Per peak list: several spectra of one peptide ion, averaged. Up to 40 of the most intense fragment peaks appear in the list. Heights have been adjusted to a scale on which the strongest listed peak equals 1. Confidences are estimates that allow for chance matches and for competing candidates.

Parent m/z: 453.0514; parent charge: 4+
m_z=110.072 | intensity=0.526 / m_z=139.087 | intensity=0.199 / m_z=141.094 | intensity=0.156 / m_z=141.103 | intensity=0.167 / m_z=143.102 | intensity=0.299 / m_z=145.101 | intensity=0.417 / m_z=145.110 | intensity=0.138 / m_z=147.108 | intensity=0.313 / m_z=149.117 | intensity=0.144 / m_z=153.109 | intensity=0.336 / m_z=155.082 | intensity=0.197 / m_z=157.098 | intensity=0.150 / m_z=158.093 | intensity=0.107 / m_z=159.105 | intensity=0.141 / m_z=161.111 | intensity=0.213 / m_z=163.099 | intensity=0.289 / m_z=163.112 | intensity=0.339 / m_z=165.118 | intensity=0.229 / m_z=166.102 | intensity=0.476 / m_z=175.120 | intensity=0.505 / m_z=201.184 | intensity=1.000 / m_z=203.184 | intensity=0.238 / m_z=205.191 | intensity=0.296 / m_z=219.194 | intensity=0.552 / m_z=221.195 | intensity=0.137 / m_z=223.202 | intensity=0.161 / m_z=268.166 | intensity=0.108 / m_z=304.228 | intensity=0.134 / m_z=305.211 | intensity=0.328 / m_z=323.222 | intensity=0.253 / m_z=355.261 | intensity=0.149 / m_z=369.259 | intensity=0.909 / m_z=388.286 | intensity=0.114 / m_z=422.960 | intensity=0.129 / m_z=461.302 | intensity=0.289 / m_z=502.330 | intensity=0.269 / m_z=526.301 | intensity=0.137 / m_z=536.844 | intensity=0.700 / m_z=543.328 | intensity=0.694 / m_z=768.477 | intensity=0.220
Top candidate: [iTRAQ8plex]-K[iTRAQ8plex]PK[iTRAQ8plex]PGLTR, probability 90%
PTMs: an iTRAQ 8-plex tag on the N-terminus, an iTRAQ 8-plex tag on K1 and an iTRAQ 8-plex tag on K3
Formula: C61[13C]21H145N22[15N]3O19
Intensity explained: 30%
Taxon: Escherichia coli
Stretches of unproven order: P2-K3, P4-T7
Annotation: b1(2+) at 369.259, y7(2+) at 536.844, y5 at 543.328, y1 at 175.120, tag ion at 305.211, y5-NH3 at 526.301, b3(3+) at 422.960, int PGL at 268.166, y1-NH3 at 158.093

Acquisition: Sampled organism(s): Escherichia coli. These are HCD spectra.